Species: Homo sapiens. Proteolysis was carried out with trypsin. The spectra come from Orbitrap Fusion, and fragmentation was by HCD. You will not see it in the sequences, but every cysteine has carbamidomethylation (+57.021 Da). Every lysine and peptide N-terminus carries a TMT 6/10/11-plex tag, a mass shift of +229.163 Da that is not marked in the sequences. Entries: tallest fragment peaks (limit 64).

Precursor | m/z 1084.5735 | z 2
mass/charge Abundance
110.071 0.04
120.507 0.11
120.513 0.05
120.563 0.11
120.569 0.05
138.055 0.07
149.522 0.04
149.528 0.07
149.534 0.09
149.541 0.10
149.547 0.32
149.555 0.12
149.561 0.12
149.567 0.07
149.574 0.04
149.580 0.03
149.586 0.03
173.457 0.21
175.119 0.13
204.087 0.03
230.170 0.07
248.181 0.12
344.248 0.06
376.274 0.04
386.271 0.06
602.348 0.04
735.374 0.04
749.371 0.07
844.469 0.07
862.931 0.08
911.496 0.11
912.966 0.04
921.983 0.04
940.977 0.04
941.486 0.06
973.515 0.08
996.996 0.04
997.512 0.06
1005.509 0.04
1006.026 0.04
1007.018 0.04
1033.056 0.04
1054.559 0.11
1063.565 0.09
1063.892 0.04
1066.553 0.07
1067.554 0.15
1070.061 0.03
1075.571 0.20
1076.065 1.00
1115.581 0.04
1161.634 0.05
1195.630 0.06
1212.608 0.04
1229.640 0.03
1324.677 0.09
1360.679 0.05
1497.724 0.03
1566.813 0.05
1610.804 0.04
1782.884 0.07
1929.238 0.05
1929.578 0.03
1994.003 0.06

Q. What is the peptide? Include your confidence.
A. RSELEEQQMHLNVGLR (0.99)

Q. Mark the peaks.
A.
* 175.119 = y1+ +R
* 1195.630 = y10+
* 1324.677 = y11+ +E
* 1566.813 = y13+ +LE
* 1782.884 = y15+ +SE
* 386.271 = b1+ +R
* 602.348 = b3+ +SE
* 844.469 = b5+ +LE
* 973.515 = b6+ +E
* 1229.640 = b8+ +QQ
* 1360.679 = b9+ +M
* 1497.724 = b10+ +H
* 749.371 = b10++
* 1610.804 = b11+ +L
* 862.931 = b12++ +N
* 940.977 = b14++ +VG
* 1994.003 = b15+ +L
* 997.512 = b15++
* 1212.608 = b8-NH3+
* 1075.571 = parent-H2O++
* 1076.065 = parent-NH3++
* 110.071 = imm H
* 230.170 = intact tag
* 941.486 = b14++ iso1

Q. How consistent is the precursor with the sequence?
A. Compared with the calculated m/z (1084.5758), the error amounts to -2.1 ppm.

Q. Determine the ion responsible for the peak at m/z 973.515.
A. m/z 973.515 = b6+; the first 6 residues (RSELEE), charge 1+.

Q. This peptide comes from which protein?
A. Cytoplasmic dynein 1 heavy chain 1 (DYNC1H1, Q14204), residues 3191 to 3206.